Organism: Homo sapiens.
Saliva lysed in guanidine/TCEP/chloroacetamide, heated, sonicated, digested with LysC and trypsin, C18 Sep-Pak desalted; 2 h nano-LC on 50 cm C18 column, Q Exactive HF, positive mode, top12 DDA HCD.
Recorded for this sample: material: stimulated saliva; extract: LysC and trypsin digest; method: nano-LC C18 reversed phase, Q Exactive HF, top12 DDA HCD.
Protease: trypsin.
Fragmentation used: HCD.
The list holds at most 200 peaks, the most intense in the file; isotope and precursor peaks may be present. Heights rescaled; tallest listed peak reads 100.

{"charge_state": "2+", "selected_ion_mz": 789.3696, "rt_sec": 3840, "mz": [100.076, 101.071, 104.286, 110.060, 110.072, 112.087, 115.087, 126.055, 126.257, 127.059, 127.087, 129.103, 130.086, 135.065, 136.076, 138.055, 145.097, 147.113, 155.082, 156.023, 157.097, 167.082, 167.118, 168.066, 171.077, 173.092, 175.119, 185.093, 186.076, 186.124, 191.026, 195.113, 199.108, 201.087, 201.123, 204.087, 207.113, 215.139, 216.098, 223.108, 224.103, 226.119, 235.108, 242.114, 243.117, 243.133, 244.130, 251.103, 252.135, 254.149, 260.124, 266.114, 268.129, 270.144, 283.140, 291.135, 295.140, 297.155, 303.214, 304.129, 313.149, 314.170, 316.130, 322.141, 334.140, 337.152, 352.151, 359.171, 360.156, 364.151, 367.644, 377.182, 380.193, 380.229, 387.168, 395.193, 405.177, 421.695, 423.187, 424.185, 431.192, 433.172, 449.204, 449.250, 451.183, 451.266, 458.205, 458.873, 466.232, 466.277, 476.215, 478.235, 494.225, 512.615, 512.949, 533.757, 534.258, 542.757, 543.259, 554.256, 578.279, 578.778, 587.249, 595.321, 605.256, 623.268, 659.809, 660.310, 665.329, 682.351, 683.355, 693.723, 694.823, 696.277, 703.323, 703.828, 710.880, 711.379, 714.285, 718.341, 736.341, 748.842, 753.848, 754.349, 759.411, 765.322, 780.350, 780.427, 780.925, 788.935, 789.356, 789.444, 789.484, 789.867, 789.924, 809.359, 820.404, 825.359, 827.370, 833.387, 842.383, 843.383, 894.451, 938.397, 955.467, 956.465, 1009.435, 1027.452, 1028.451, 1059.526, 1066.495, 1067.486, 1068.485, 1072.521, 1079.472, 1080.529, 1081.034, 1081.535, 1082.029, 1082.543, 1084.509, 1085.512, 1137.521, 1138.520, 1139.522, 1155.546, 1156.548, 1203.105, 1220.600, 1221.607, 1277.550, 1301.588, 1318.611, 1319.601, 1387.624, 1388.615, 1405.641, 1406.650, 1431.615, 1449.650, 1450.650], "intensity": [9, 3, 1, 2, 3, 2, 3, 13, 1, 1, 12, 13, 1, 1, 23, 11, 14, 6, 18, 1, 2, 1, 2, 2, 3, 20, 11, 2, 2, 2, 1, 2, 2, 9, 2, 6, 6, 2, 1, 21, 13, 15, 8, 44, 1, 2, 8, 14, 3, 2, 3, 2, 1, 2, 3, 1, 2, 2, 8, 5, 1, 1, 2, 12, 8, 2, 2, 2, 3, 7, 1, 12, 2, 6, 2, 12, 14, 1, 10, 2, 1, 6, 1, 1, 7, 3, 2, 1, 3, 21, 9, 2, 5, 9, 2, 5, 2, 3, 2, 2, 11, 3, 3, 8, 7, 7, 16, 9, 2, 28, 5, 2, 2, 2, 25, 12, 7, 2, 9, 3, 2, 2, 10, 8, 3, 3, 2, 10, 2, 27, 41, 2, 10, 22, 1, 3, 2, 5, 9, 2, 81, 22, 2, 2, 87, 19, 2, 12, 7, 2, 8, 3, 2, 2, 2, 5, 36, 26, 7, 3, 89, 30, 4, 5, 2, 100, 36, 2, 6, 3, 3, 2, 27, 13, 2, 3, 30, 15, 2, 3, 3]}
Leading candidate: ATSYAELC[+57.0215]SEYRK
Assignment confidence: 99%
Alternative assignments: none close
PTMs: carbamidomethylation on C8
Backbone bonds with an ion: 12 of 12
Source protein: Serine protease inhibitor Kazal-type 5 (SPINK5, Q9NQ38)
Position in protein: 360-372
Species: Homo sapiens
Precursor neutral mass: 1576.725 Da
Assignments: y1 at 147.113, y2 at 303.214, y3 at 466.277, y4 at 595.321, y5 at 682.351, y6 at 842.383, y6++ at 421.695, y7 at 955.467, y7++ at 478.235, y8 at 1084.509, y8++ at 542.757, y9 at 1155.546, y9++ at 578.279, y10 at 1318.611, y10++ at 659.809, y11 at 1405.641, y11++ at 703.323, y12++ at 753.848, b2 at 173.092, b3 at 260.124, b4 at 423.187, b5 at 494.225, b6 at 623.268, b12 at 1431.615, y1-H2O at 129.103, y1-NH3 at 130.086, y3-NH3 at 449.250, y5-NH3 at 665.329, y6-NH3 at 825.359, y8-H2O at 1066.495, y8-H2O++ at 533.757, y9-NH3 at 1138.520, y10-NH3 at 1301.588, y11-H2O at 1387.624, y11-NH3 at 1388.615, b2-H2O at 155.082, b3-H2O at 242.114, b4-H2O at 405.177, b5-H2O at 476.215, b6-H2O at 605.256, b7-H2O at 718.341, a2 at 145.097, a4 at 395.193, a5 at 466.232, int AE at 201.087, int YA-CO at 207.113, int EL-CO at 215.139, int SY-CO at 223.108, int YA at 235.108, int EL at 243.133, int SY at 251.103, int SYA-H2O at 304.129, int AEL at 314.170, int SYA at 322.141, int TSY-H2O at 334.140, int TSY at 352.151, int YAE at 364.151, int SYAE at 451.183, imm. R-NH3 at 112.087, imm. Y at 136.076, b3-H2O isotope at 243.117, y8-H2O++ isotope at 534.258, y8++ isotope at 543.259, y9++ isotope at 578.778, y10++ isotope at 660.310, y5 isotope at 683.355, y11++ isotope at 703.828, y12++ isotope at 754.349, y6 isotope at 843.383, y7 isotope at 956.465, y8 isotope at 1085.512, y9-NH3 isotope at 1139.522, y9 isotope at 1156.548, y11 isotope at 1406.650